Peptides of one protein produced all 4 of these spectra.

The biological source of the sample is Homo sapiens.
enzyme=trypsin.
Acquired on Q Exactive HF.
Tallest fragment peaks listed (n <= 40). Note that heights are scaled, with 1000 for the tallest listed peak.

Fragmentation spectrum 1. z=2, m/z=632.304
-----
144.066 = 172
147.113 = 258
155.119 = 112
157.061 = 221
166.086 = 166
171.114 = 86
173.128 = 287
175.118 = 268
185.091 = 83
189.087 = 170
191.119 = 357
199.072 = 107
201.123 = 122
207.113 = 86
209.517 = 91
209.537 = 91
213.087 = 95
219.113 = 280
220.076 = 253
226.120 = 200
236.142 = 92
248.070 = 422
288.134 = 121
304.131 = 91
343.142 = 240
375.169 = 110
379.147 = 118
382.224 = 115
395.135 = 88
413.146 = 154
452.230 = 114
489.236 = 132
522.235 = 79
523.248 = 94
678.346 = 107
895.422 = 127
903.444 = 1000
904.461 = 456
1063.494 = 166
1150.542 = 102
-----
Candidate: LSC(cam)PQRPQMF - 0.99
Peak assignments: 166.09: y1 | 173.13: a2 | 201.12: b2 | 343.14: b3-H2O | 452.23: y7^2 | 522.24: y4 | 678.35: y5 | 903.44: y7 | 1063.49: y8

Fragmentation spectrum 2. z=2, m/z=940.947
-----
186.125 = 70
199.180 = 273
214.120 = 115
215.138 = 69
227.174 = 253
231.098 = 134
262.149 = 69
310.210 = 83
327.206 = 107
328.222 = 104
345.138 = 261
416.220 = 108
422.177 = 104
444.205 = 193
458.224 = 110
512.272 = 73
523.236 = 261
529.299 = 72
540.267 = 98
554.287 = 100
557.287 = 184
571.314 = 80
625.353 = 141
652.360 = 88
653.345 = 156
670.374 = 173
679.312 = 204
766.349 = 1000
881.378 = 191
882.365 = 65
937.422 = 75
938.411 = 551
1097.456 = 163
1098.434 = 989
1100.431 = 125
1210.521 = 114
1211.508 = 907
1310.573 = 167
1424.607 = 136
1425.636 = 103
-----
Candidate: ILTENVIC(cam)GN(deam)SGVTC(cam)SR - 0.99
Peak assignments: 199.18: a2 | 215.14: internal-LT | 227.17: b2 | 231.10: internal-TE | 262.15: y2 | 310.21: b3-H2O | 328.22: b3 | 345.14: internal-TEN | 422.18: y3 | 444.21: internal-TENV | 458.22: internal-LTEN | 523.24: y4 | 554.29: b5-NH3 | 571.31: b5 | 652.36: b6-H2O | 653.35: b6-NH3 | 670.37: b6 | 679.31: y6 | 766.35: y7 | 881.38: y8 | 938.41: y9 | 1098.43: y10 | 1211.51: y11 | 1310.57: y12 | 1424.61: y13

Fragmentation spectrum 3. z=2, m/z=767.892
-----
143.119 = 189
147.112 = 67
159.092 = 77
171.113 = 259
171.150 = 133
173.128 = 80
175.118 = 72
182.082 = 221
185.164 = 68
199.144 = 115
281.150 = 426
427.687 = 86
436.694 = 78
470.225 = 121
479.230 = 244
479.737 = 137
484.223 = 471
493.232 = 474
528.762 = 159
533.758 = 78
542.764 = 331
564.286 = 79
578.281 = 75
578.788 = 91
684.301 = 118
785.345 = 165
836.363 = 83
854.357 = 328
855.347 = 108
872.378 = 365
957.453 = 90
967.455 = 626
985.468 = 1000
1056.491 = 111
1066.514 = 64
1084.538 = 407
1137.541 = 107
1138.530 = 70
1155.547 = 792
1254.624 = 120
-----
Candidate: SGVSHSETSLVAVVY - 0.99
Peak assignments: 143.12: internal-VA-CO | 171.11: internal-VA | 171.15: internal-VV-CO | 182.08: y1 | 199.14: internal-VV | 281.15: y2 | 427.69: b9-H2O^2 | 436.69: b9^2 | 484.22: b10-H2O^2 | 493.23: b10^2 | 533.76: b11-H2O^2 | 542.76: b11^2 | 578.28: b12^2 | 684.30: b7 | 785.35: b8 | 854.36: b9-H2O | 872.38: b9 | 967.46: b10-H2O | 985.47: b10 | 1066.51: b11-H2O | 1084.54: b11 | 1137.54: b12-H2O | 1155.55: b12 | 1254.62: b13

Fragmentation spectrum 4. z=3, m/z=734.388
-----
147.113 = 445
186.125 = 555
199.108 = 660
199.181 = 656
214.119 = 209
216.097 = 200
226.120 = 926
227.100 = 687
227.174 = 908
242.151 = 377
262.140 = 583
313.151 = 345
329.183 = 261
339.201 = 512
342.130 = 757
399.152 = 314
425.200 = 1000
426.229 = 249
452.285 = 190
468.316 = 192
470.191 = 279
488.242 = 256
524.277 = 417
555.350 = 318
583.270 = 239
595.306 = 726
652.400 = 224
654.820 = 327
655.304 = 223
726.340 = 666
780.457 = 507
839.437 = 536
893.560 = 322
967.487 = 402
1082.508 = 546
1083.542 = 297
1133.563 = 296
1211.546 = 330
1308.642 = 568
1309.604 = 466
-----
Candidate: ILLQSPQLPEDGALMAVYDK - 0.99
Peak assignments: 147.11: y1 | 199.11: internal-PE-CO | 199.18: a2 | 216.10: internal-QS | 226.12: internal-PQ | 227.10: internal-PE | 227.17: b2 | 242.15: internal-LQ | 262.14: y2 | 313.15: internal-QSP | 329.18: internal-LQS | 339.20: internal-PQL | 342.13: internal-PED | 399.15: internal-PEDG | 425.20: y3 | 468.32: b4 | 524.28: y4 | 555.35: b5 | 583.27: internal-PEDGAL | 595.31: y5 | 652.40: b6 | 654.82: y12^2 | 726.34: y6 | 780.46: b7 | 839.44: y7 | 893.56: b8 | 967.49: y9 | 1082.51: y10 | 1211.55: y11

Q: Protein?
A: Mucin-6 (MUC6, Q6W4X9).